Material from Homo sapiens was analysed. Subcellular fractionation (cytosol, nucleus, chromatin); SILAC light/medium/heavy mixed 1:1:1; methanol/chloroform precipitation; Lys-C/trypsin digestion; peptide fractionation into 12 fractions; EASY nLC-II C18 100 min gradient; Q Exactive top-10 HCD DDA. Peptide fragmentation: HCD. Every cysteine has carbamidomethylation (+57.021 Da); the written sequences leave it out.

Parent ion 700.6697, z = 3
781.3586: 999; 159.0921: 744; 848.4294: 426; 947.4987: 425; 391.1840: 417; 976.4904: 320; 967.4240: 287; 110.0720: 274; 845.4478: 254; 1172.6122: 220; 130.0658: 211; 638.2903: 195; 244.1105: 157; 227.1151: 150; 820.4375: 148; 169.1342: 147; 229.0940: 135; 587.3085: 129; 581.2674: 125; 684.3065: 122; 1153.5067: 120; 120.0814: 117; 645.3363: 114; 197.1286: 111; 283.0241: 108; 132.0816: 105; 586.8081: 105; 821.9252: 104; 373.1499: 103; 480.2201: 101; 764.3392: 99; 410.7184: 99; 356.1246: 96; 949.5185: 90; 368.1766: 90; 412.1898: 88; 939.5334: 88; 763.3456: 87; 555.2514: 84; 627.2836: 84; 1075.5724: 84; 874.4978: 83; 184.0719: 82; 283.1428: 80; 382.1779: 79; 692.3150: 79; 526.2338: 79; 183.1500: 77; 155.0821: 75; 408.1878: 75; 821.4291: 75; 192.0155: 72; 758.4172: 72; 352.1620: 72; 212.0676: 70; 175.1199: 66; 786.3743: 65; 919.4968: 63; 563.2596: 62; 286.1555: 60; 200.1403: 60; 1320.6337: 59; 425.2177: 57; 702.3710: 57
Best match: VDHQTGPIVWGEPGTNGQHA 0.99
PTMs: none
Elemental formula: C91H134N28O30
Calculated mass: 2098.9821 Da
Matched intensity: 61%
Bonds covered: 14 of 19
From protein: Glucose-6-phosphate isomerase (GPI, P06744)
Protein's organism: Homo sapiens
Precursor neutral mass: 2098.987 Da
Annotation: 110.07: imm(H), 155.08: internal-GP, 159.09: imm(W), 227.12: y2, 244.11: internal-WG, 286.16: internal-VW, 352.16: b3, 368.18: b7++, 373.15: internal-WGE, 382.18: y8-H2O++, 391.18: y8++, 412.19: y4, 480.22: b4, 526.23: y5, 555.25: internal-PGTNGQ, 563.26: b5-H2O, 581.27: b5, 627.28: y6, 638.29: b6, 684.31: y7, 763.35: y8-H2O, 764.34: y8-NH3, 781.36: y8, 820.44: a8, 848.43: b8, 919.50: a9, 947.50: b9, 967.42: y10, 1153.51: y11